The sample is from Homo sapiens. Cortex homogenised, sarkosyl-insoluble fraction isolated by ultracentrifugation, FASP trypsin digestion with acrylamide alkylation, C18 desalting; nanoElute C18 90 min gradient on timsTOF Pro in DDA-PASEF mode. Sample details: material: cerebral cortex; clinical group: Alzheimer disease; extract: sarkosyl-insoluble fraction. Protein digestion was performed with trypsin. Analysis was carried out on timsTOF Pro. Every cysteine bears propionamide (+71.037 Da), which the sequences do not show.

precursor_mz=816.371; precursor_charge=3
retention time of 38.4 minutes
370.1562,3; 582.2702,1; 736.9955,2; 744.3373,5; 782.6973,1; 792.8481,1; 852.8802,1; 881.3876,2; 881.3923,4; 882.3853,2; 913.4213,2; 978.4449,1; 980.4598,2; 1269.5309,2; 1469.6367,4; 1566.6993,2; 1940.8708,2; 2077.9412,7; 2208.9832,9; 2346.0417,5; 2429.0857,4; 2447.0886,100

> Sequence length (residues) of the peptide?
19 amino acid residues.

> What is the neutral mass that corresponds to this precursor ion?
2446.091 Da. Working: subtract the proton mass 1.00728 from the m/z, then multiply by 3.

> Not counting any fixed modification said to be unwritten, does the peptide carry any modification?
No, none to report.

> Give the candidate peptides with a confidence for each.
1. THMHDLKDVTCDVHYENYR: 99%

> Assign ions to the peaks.
y5 = 744.3373; y6 = 881.3923; y7 = 980.4598; y9 = 1269.5309; y11 = 1469.6367; y12^2+ = 792.8481; y14^2+ = 913.4213; y15 = 1940.8708; y16 = 2077.9412; y17 = 2208.9832; y17^3+ = 736.9955; y18 = 2346.0417; b3 = 370.1562; b8 = 978.4449; b13 = 1566.6993; precursor = 2447.0886